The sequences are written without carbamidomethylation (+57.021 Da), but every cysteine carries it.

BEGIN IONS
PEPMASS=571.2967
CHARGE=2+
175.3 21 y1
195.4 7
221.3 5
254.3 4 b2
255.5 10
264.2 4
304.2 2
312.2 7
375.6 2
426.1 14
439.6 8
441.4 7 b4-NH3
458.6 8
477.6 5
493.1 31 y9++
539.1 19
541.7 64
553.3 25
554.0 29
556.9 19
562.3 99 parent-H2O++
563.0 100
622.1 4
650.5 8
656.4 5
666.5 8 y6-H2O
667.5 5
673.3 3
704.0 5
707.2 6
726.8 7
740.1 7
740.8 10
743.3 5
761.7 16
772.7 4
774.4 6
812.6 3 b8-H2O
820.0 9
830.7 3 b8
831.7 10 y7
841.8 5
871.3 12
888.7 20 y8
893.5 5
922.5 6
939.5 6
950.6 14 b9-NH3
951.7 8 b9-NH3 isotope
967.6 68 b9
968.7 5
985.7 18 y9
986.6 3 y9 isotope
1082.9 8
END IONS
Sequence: RPGFSPTSHR
Posterior probability: 99%
Modified residues: none
Calculated monoisotopic mass: 1140.5788 Da
Precursor error: +0.0 ppm
Explained intensity: 40%
Cleavages seen: 5 of 9
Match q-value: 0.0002
Source protein: General transcription factor 3C polypeptide 2 (GTF3C2, Q8WUA4)
Residues: 897-906
Species: Homo sapiens
Measured neutral mass: 1140.579 Da
Order taken from the database: F4-S8

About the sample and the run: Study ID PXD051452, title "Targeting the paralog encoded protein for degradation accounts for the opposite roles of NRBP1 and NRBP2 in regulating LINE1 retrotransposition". organism=Homo sapiens. Recorded for this sample: strain: MCF-7; material: cells; extract: immunoprecipitate, in-gel trypsin digest. Digestion: trypsin. MS2 resolution: low (0.5 m/z tolerance).